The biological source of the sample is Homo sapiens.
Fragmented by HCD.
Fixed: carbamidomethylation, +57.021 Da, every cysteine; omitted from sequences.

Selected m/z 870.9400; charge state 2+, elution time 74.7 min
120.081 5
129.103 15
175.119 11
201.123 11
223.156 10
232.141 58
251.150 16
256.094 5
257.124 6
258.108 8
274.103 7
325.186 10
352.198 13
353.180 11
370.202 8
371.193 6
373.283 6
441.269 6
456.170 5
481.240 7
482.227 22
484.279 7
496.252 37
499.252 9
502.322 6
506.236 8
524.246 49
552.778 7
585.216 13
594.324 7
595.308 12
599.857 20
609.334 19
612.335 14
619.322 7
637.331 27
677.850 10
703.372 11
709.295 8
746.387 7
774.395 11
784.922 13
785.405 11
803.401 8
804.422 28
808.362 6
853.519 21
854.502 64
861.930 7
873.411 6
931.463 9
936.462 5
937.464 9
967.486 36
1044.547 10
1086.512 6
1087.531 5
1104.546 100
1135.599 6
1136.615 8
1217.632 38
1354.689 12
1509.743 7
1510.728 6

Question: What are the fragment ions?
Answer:
1104.546: y10
232.141: y2
524.246: b5
1217.632: y11
496.252: a5
967.486: y9
804.422: y8
637.331: b6
609.334: a6
251.150: internal LH
352.198: internal TLH
784.922: y14²⁺
1354.689: y12
774.395: b7
175.119: y1
703.372: y7
201.123: internal SL
677.850: y12²⁺
223.156: internal LH-CO
937.464: b8
506.236: b5-H2O
1509.743: b14
619.322: b6-H2O
552.778: y10²⁺
274.103: b3
861.930: precursor-H2O²⁺
1087.531: y10-NH3
256.094: b3-H2O

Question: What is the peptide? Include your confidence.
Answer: GDTLHIHYTGSLVDGR (99%)